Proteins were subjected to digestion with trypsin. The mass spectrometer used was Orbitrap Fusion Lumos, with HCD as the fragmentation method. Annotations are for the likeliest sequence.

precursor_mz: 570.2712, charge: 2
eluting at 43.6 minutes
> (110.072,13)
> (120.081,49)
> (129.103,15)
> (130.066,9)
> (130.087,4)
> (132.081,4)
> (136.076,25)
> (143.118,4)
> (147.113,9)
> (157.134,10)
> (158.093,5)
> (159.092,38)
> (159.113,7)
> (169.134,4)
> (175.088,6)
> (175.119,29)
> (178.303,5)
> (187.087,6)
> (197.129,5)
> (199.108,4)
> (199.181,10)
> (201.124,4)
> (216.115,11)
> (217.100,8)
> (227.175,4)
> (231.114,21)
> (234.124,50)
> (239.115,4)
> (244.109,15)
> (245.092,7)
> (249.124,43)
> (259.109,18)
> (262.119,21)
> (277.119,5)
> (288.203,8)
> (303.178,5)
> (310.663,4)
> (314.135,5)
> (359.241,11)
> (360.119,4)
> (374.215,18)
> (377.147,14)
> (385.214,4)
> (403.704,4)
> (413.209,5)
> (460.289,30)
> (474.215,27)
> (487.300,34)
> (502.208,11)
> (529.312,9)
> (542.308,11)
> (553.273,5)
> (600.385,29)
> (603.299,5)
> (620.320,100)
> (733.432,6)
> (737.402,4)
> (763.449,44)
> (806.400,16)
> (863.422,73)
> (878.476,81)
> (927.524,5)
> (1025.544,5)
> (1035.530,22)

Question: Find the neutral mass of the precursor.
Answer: Neutral mass: 1138.528 Da; formula: (m/z − 1.00728) × 2.

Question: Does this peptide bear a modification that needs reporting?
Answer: Yes, the peptide bears carbamidomethylation on C5.

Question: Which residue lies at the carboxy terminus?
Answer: Residue: arginine (R).

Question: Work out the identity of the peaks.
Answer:
120.081,immonium F
158.093,y_1-17
159.092,immonium W
175.119,y_1
216.115,GW-28 internal
244.109,GW internal
249.124,a_2
259.109,b_2-18
277.119,b_2
288.203,y_2
310.663,y_5^2
359.241,y_3
403.704,y_6^2
460.289,y_4
502.208,b_4-18
603.299,y_5-17
620.320,y_5
806.400,y_6
863.422,y_7

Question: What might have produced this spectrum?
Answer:
#1 EFGWC[Carbamidomethyl]TAIR 99%

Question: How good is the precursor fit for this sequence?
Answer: The calculated m/z is 570.2688, so the error is +4.3 ppm.

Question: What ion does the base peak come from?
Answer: The ion at m/z 620.320 is y_5, corresponding to the last 5 residues (CTAIR), charge 1+.

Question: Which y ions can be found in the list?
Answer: y1, y2, y3, y4, y5, y6 and y7.